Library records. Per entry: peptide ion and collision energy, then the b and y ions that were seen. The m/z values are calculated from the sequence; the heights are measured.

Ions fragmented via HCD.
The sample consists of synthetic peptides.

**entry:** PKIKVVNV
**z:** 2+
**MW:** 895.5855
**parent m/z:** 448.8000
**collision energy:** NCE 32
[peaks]
1) <p m="118.086" h="68"/> (y1)
2) <p m="226.155" h="84"/> (b2)
3) <p m="232.129" h="71"/> (y2)
4) <p m="283.705" h="14"/> (b5^2)
5) <p m="331.198" h="11"/> (y3)
6) <p m="333.239" h="21"/> (b6^2)
7) <p m="339.239" h="30"/> (b3)
8) <p m="390.261" h="34"/> (b7^2)
9) <p m="400.274" h="18"/> (y7^2)
10) <p m="430.266" h="16"/> (y4)
11) <p m="467.334" h="21"/> (b4)
12) <p m="558.361" h="41"/> (y5)
13) <p m="566.402" h="41"/> (b5)
14) <p m="665.471" h="66"/> (b6)
15) <p m="671.445" h="100"/> (y6)
16) <p m="779.514" h="19"/> (b7)
17) <p m="799.540" h="59"/> (y7)
$$$$

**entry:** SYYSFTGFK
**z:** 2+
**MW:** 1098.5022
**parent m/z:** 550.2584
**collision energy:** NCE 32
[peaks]
1) <p m="147.113" h="9"/> (y1)
2) <p m="251.103" h="32"/> (b2)
3) <p m="294.181" h="6"/> (y2)
4) <p m="351.203" h="17"/> (y3)
5) <p m="414.166" h="4"/> (b3)
6) <p m="425.211" h="4"/> (y7^2)
7) <p m="452.250" h="21"/> (y4)
8) <p m="599.319" h="21"/> (y5)
9) <p m="686.351" h="57"/> (y6)
10) <p m="849.414" h="100"/> (y7)
11) <p m="1012.477" h="2"/> (y8)
$$$$

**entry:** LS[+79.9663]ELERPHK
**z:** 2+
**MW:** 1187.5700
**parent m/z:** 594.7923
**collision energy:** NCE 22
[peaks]
1) <p m="147.113" h="92"/> (y1)
2) <p m="281.090" h="24"/> (b2)
3) <p m="381.224" h="100"/> (y3)
4) <p m="390.230" h="34"/> (y6^2)
5) <p m="454.751" h="98"/> (y7^2)
6) <p m="538.250" h="88"/> (y8^2)
7) <p m="652.259" h="55"/> (b5)
8) <p m="666.368" h="56"/> (y5)
9) <p m="779.452" h="62"/> (y6)
10) <p m="808.360" h="32"/> (b6)
11) <p m="1042.472" h="42"/> (b8)
$$$$

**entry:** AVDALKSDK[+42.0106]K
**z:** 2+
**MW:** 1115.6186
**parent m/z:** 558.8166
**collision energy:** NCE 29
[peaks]
1) <p m="147.113" h="21"/> (y1)
2) <p m="171.113" h="40"/> (b2)
3) <p m="286.140" h="46"/> (b3)
4) <p m="317.218" h="98"/> (y2)
5) <p m="324.190" h="4"/> (y5^2)
6) <p m="357.177" h="44"/> (b4)
7) <p m="380.732" h="4"/> (y6^2)
8) <p m="416.250" h="28"/> (y7^2)
9) <p m="432.245" h="8"/> (y3)
10) <p m="470.261" h="14"/> (b5)
11) <p m="473.764" h="80"/> (y8^2)
12) <p m="519.277" h="49"/> (y4)
13) <p m="523.298" h="31"/> (y9^2)
14) <p m="647.372" h="57"/> (y5)
15) <p m="685.388" h="6"/> (b7)
16) <p m="760.456" h="38"/> (y6)
17) <p m="800.415" h="55"/> (b8)
18) <p m="831.493" h="27"/> (y7)
19) <p m="946.520" h="100"/> (y8)
20) <p m="970.520" h="10"/> (b9)
21) <p m="1045.589" h="1"/> (y9)
$$$$

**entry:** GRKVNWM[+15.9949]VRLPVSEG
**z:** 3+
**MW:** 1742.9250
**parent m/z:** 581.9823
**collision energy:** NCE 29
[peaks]
1) <p m="205.082" h="8"/> (y2)
2) <p m="292.114" h="16"/> (y3)
3) <p m="371.211" h="2"/> (b6^2)
4) <p m="444.729" h="2"/> (b7^2)
5) <p m="488.235" h="5"/> (y5)
6) <p m="555.336" h="5"/> (b5)
7) <p m="572.314" h="13"/> (b9^2)
8) <p m="601.319" h="1"/> (y6)
9) <p m="628.856" h="28"/> (b10^2)
10) <p m="677.382" h="5"/> (b11^2)
11) <p m="726.916" h="100"/> (b12^2)
12) <p m="741.415" h="1"/> (b6)
13) <p m="757.420" h="5"/> (y7)
14) <p m="770.432" h="78"/> (b13^2)
15) <p m="834.954" h="7"/> (b14^2)
16) <p m="856.489" h="4"/> (y8)
17) <p m="1003.524" h="2"/> (y9)
$$$$

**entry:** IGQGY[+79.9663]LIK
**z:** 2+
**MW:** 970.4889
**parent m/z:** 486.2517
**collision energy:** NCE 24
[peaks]
1) <p m="147.113" h="14"/> (y1)
2) <p m="171.113" h="17"/> (b2)
3) <p m="260.197" h="4"/> (y2)
4) <p m="299.171" h="12"/> (b3)
5) <p m="356.193" h="1"/> (b4)
6) <p m="373.281" h="3"/> (y3)
7) <p m="401.199" h="33"/> (y6^2)
8) <p m="429.710" h="9"/> (y7^2)
9) <p m="599.223" h="3"/> (b5)
10) <p m="616.311" h="4"/> (y4)
11) <p m="673.332" h="51"/> (y5)
12) <p m="712.307" h="7"/> (b6)
13) <p m="801.391" h="9"/> (y6)
14) <p m="825.391" h="5"/> (b7)
15) <p m="858.412" h="100"/> (y7)
$$$$

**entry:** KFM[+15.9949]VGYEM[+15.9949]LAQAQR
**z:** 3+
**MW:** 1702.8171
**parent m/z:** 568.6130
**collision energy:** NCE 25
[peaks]
1) <p m="175.119" h="10"/> (y1)
2) <p m="251.640" h="5"/> (y4^2)
3) <p m="276.171" h="1"/> (b2)
4) <p m="287.159" h="8"/> (y5^2)
5) <p m="303.178" h="11"/> (y2)
6) <p m="343.701" h="5"/> (y6^2)
7) <p m="371.683" h="1"/> (b6^2)
8) <p m="374.215" h="33"/> (y3)
9) <p m="417.219" h="10"/> (y7^2)
10) <p m="423.206" h="8"/> (b3)
11) <p m="436.205" h="8"/> (b7^2)
12) <p m="481.740" h="3"/> (y8^2)
13) <p m="502.273" h="100"/> (y4)
14) <p m="509.722" h="61"/> (b8^2)
15) <p m="522.274" h="15"/> (b4)
16) <p m="563.271" h="3"/> (y9^2)
17) <p m="566.264" h="16"/> (b9^2)
18) <p m="573.310" h="97"/> (y5)
19) <p m="579.296" h="9"/> (b5)
20) <p m="601.783" h="7"/> (b10^2)
21) <p m="641.316" h="2"/> (y11^2)
22) <p m="665.812" h="2"/> (b11^2)
23) <p m="686.394" h="41"/> (y6)
24) <p m="701.331" h="3"/> (b12^2)
25) <p m="742.359" h="23"/> (b6)
26) <p m="833.430" h="7"/> (y7)
27) <p m="871.402" h="25"/> (b7)
28) <p m="1018.437" h="34"/> (b8)
29) <p m="1131.521" h="7"/> (b9)
30) <p m="1202.558" h="3"/> (b10)
$$$$

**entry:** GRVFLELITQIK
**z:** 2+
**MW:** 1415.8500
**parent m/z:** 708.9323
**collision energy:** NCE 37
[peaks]
1) <p m="147.113" h="39"/> (y1)
2) <p m="214.130" h="6"/> (b2)
3) <p m="260.197" h="32"/> (y2)
4) <p m="313.198" h="3"/> (b3)
5) <p m="351.700" h="4"/> (b6^2)
6) <p m="388.255" h="6"/> (y3)
7) <p m="408.242" h="18"/> (b7^2)
8) <p m="460.267" h="2"/> (b4)
9) <p m="464.784" h="7"/> (b8^2)
10) <p m="489.303" h="20"/> (y4)
11) <p m="515.308" h="14"/> (b9^2)
12) <p m="573.351" h="10"/> (b5)
13) <p m="579.338" h="1"/> (b10^2)
14) <p m="602.387" h="4"/> (y5)
15) <p m="702.393" h="70"/> (b6)
16) <p m="715.471" h="5"/> (y6)
17) <p m="815.477" h="100"/> (b7)
18) <p m="844.514" h="4"/> (y7)
19) <p m="928.561" h="44"/> (b8)
20) <p m="957.598" h="4"/> (y8)
21) <p m="1029.609" h="28"/> (b9)
22) <p m="1104.666" h="1"/> (y9)
23) <p m="1157.668" h="50"/> (b10)
24) <p m="1270.752" h="7"/> (b11)
$$$$

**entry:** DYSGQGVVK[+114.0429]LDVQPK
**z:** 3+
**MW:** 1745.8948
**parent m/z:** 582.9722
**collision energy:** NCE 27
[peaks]
1) <p m="147.113" h="4"/> (y1)
2) <p m="244.166" h="53"/> (y2)
3) <p m="279.098" h="39"/> (b2)
4) <p m="366.130" h="7"/> (b3)
5) <p m="372.224" h="9"/> (y3)
6) <p m="423.151" h="1"/> (b4)
7) <p m="471.274" h="46"/> (y7^2)
8) <p m="520.809" h="27"/> (y8^2)
9) <p m="524.757" h="2"/> (b9^2)
10) <p m="551.210" h="2"/> (b5)
11) <p m="586.320" h="45"/> (y5)
12) <p m="598.854" h="13"/> (y10^2)
13) <p m="608.231" h="4"/> (b6)
14) <p m="662.883" h="6"/> (y11^2)
15) <p m="691.394" h="20"/> (y12^2)
16) <p m="699.404" h="59"/> (y6)
17) <p m="707.299" h="8"/> (b7)
18) <p m="734.910" h="100"/> (y13^2)
19) <p m="806.368" h="4"/> (b8)
20) <p m="816.441" h="2"/> (y14^2)
21) <p m="941.541" h="31"/> (y7)
22) <p m="1040.610" h="38"/> (y8)
23) <p m="1048.506" h="2"/> (b9)
24) <p m="1139.678" h="5"/> (y9)
25) <p m="1196.700" h="11"/> (y10)
$$$$

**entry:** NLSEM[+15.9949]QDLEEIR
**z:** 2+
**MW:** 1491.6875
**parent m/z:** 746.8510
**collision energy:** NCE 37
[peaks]
1) <p m="175.119" h="60"/> (y1)
2) <p m="228.134" h="68"/> (b2)
3) <p m="288.203" h="81"/> (y2)
4) <p m="315.166" h="11"/> (b3)
5) <p m="417.246" h="48"/> (y3)
6) <p m="444.209" h="2"/> (b4)
7) <p m="525.250" h="3"/> (y8^2)
8) <p m="546.288" h="43"/> (y4)
9) <p m="591.244" h="1"/> (b5)
10) <p m="659.372" h="100"/> (y5)
11) <p m="774.399" h="63"/> (y6)
12) <p m="902.458" h="56"/> (y7)
13) <p m="1049.493" h="16"/> (y8)
14) <p m="1178.536" h="9"/> (y9)
15) <p m="1265.568" h="18"/> (y10)
$$$$

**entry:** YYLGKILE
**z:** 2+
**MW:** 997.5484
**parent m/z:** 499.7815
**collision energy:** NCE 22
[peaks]
1) <p m="148.060" h="10"/> (y1)
2) <p m="261.145" h="4"/> (y2)
3) <p m="327.134" h="53"/> (b2)
4) <p m="336.718" h="1"/> (y6^2)
5) <p m="418.250" h="2"/> (y7^2)
6) <p m="426.255" h="2"/> (b7^2)
7) <p m="440.218" h="7"/> (b3)
8) <p m="502.324" h="2"/> (y4)
9) <p m="559.345" h="32"/> (y5)
10) <p m="625.334" h="1"/> (b5)
11) <p m="672.429" h="100"/> (y6)
12) <p m="738.419" h="6"/> (b6)
13) <p m="835.492" h="13"/> (y7)
14) <p m="851.503" h="10"/> (b7)
$$$$

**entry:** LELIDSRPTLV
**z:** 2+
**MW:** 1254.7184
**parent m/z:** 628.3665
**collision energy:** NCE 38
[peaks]
1) <p m="118.086" h="5"/> (y1)
2) <p m="231.170" h="3"/> (y2)
3) <p m="243.134" h="100"/> (b2)
4) <p m="356.218" h="16"/> (b3)
5) <p m="429.271" h="8"/> (y4)
6) <p m="672.404" h="61"/> (y6)
7) <p m="787.431" h="60"/> (y7)
8) <p m="827.462" h="2"/> (b7)
9) <p m="900.515" h="35"/> (y8)
10) <p m="1013.599" h="42"/> (y9)
11) <p m="1025.563" h="2"/> (b9)
12) <p m="1142.642" h="7"/> (y10)
$$$$